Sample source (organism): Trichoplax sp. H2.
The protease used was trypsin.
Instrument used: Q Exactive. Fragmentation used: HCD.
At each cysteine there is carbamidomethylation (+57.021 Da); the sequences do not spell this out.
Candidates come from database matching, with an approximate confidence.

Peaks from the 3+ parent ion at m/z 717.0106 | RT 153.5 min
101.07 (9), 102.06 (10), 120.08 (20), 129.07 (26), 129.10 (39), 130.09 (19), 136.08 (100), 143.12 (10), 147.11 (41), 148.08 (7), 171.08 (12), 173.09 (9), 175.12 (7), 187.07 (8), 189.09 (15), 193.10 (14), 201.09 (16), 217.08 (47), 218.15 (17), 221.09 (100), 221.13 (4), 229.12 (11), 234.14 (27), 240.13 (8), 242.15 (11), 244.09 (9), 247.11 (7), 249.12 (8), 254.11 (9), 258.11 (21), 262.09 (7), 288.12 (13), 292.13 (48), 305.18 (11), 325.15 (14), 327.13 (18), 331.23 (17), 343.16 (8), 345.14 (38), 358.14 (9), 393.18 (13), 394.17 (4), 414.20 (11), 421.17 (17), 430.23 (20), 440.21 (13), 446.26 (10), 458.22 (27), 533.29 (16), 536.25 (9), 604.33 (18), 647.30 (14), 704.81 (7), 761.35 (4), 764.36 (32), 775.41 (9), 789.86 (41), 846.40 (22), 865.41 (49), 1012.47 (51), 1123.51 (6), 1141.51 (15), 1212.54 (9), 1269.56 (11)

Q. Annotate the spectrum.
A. 147.11 [y1], 234.14 [y2], 305.18 [y3], 536.25 [y5], 647.30 [y12^2], 704.81 [y13^2], 761.35 [y14^2], 789.86 [y15^2], 846.40 [y16^2], 217.08 [b2], 288.12 [b3], 345.14 [b4], 458.22 [b5], 129.10 [y1-H2O], 130.09 [y1-NH3], 327.13 [b4-H2O], 440.21 [b5-H2O], 189.09 [a2], 430.23 [a5], 242.15 [int(AGI)], 244.09 [int(DAG)], 102.06 [immonium E]

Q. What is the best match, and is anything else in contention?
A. TDAGIIGLDENSVRGDCAASK - 99%
Likely also present: YGAEFTCASDLAK, charge 2, m/z 716.82; its peaks: 218.15 [y2], 221.09 [b2], 292.13 [b3], 331.23 [y3], 421.17 [b4], 446.26 [y4], 533.29 [y5], 764.36 [y7], 865.41 [y8], 1012.47 [y9], 1141.51 [y10]